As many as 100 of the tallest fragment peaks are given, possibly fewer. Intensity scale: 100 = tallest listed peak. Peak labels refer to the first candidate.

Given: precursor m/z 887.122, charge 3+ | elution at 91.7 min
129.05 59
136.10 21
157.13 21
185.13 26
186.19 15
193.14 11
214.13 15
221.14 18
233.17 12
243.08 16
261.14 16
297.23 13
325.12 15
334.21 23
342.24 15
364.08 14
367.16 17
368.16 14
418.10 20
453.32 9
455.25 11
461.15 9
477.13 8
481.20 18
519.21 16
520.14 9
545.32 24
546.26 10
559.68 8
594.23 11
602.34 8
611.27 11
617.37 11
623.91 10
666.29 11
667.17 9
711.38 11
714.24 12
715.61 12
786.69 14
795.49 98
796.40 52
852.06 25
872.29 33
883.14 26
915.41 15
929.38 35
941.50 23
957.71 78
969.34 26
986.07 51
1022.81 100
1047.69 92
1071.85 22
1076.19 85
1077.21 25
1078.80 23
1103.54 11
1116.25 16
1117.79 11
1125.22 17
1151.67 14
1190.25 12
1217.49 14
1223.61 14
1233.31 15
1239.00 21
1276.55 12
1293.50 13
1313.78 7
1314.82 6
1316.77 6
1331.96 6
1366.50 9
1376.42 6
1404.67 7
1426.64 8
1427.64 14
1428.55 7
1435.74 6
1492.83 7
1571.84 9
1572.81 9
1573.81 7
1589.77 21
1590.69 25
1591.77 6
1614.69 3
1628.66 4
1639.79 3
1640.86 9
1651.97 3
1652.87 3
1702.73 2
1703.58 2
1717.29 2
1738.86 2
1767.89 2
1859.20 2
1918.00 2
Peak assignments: 129.05 = y1-18 | 136.10 = Y immonium | 193.14 = a2 | 221.14 = b2 | 334.21 = b3 | 367.16 = y3 | 453.32 = a4 | 481.20 = b4 | 594.23 = b5 | 711.38 = y13(2+) | 786.69 = y15-18(2+) | 795.49 = y7 | 796.40 = y7 iso1 | 852.06 = y16(2+) | 957.71 = b8 | 969.34 = y18(2+) | 1404.67 = y13-17 | 1492.83 = y14 | 1589.77 = y15 | 1590.69 = y15 iso1
Possible peptides:
* GYIFLEYALPAQAQDAIKNADGYK [secure, 99%]
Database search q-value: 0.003; Protein: Eukaryotic translation initiation factor 3 subunit B (eif3b.S, A0A974H1Z8); Protein's organism: Xenopus laevis; Precursor neutral mass: 2658.344 Da; Order not fixed by the main ion series: G1-Y2, Y7-A8, Q12-I17, K18-D21, G22-K24

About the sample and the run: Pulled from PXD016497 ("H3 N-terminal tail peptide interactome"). The sample originates from Xenopus laevis. The sample: material: egg extract; extract: biotinylated H3.3 N-terminal tail peptide pull-down, streptavidin beads. The protease here was trypsin. The fragmentation method was HCD, and the measurements were made on Orbitrap Fusion. Fragment masses are of low resolution, good to about 0.5 m/z.